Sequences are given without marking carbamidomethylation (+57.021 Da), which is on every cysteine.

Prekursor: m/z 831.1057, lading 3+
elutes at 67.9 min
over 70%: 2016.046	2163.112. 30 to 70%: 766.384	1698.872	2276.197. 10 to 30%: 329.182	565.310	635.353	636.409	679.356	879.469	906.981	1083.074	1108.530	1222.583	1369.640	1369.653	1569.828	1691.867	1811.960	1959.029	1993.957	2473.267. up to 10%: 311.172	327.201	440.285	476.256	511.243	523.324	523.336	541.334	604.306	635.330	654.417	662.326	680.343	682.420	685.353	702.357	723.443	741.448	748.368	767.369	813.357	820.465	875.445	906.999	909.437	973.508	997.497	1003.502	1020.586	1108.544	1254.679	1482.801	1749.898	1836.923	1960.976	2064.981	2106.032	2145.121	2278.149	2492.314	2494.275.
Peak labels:
y5	635.353
y7	820.465
y9	1020.586
y11	1254.679
y12^2	685.353
y13	1482.801
y14	1569.828
y15	1698.872
y16	1811.960
y17	1959.029
y18	2016.046
y19	2163.112
y20	2276.197
b3	329.182
b4	476.256
b6	680.343
y19-H2O	2145.121
b3-H2O	311.172
b6-H2O	662.326
Candidate: NTLFGFLESIDAYSLGKPSIYR
Chance of being right: 99%
Molecular formula: C116H175N27O34 | Theoretical neutral mass: 2490.2795 Da | Error: +6.3 ppm | Intensity explained: 54% | Bond coverage: 13 of 21 | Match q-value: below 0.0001 | Observed mass: 2490.295 Da
Another precursor seems to contribute: NVLLTLSGPLLFNGGDLSNGFSVR/3 at m/z 830.79, with b3 327.201, b4 440.285, b5 541.334, y5 565.310, b6 654.417, y6 679.356, b7 741.448, y7 766.384, y8 879.469, y11 1108.544, y12 1222.583, y13 1369.653, y17 1749.898, y18 1836.923

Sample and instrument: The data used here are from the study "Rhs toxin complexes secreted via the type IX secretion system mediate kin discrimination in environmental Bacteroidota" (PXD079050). The sample was prepared from Chryseobacterium nematophagum. Experimental condition: material: culture supernatant (secreted proteins); genotype: wild type; time: overnight culture; extract: TCA precipitation. Digestion protease: trypsin. Analysis was carried out on timsTOF HT.